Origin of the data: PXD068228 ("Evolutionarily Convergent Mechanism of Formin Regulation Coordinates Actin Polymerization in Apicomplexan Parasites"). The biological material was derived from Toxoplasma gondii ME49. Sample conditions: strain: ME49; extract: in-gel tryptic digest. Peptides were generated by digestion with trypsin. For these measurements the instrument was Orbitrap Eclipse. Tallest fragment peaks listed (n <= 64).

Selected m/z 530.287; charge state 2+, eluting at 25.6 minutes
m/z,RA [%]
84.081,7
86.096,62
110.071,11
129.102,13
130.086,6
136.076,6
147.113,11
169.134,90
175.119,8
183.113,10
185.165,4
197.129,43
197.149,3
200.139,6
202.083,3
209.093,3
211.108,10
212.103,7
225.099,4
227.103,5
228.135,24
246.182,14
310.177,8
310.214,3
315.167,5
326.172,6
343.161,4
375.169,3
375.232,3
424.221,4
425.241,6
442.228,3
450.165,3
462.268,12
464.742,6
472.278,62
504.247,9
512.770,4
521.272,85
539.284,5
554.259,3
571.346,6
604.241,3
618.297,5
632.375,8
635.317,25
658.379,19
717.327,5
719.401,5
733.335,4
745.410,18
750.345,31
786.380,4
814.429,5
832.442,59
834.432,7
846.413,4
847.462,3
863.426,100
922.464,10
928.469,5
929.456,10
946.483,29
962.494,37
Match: INSSSVPEVK, 0.99
Chemical formula: C45H78N12O17
Monoisotopic mass: 1058.5608 Da
Bond coverage: 8 of 9
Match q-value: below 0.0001
Observed mass: 1058.559 Da
Order not fixed by the main ion series: P7-E8
Marked peaks:
84.08 → immonium K-17
86.10 → immonium L/I
129.10 → y1-18
130.09 → y1-17
147.11 → y1
169.13 → int(VP-28)
197.13 → int(VP)
200.14 → a2
202.08 → int(NS)
209.09 → int(PE-18)
211.11 → b2-17
227.10 → int(PE)
228.14 → b2
246.18 → y2
315.17 → b3
326.17 → int(VPE)
425.24 → int(VPEV)
464.74 → y9-18(2+)
472.28 → y4
571.35 → y5
658.38 → y6
745.41 → y7
814.43 → y8-18
832.44 → y8
928.47 → y9-18
929.46 → y9-17
946.48 → y9